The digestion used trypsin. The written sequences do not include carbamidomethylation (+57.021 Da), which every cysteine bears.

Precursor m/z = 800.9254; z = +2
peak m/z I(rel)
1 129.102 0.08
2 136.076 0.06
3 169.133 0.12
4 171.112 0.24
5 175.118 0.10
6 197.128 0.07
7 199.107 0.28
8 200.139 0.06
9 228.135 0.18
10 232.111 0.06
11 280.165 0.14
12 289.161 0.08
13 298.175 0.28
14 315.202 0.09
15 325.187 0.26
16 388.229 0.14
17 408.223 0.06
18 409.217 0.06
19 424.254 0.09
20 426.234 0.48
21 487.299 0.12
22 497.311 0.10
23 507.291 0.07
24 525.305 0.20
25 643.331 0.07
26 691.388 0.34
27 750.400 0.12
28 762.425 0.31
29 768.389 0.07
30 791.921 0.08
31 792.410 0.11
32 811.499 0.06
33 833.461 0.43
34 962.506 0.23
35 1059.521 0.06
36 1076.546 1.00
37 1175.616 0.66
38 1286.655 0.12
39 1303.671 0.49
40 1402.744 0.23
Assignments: y1 +R (175.118) | y2 +N (289.161) | y3 +V (388.229) | y4 +V (487.299) | y6 +GF (691.388) | y7 +A (762.425) | y8 +A (833.461) | y9 +E (962.506) | y10 +N (1076.546) | y11 +V (1175.616) | y12 +Q (1303.671) | y13 +V (1402.744) | y14²⁺ +P (750.400) | b2 +TP (199.107) | b3 +V (298.175) | b4 +Q (426.234) | b5 +V (525.305) | b7 +NE (768.389) | y10-NH3 (1059.521) | y12-NH3 (1286.655) | y12-H2O²⁺ (643.331) | b3-H2O (280.165) | b4-H2O (408.223) | b5-H2O (507.291) | a2 (171.112) | a5 (497.311) | parent-H2O²⁺ (791.921) | parent-NH3²⁺ (792.410) | int. PV-CO (169.133) | int. PV (197.128) | int. VQ-CO (200.139) | int. VQ (228.135) | int. PVQ (325.187) | int. PVQV (424.254)
Proposed peptide: TPVQVNEAAGFVVNR (prob. 0.99)
PTMs: none
Bond coverage: 13 of 14
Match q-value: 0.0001
Precursor neutral mass: 1599.836 Da
Residues the ladder does not order: G10-F11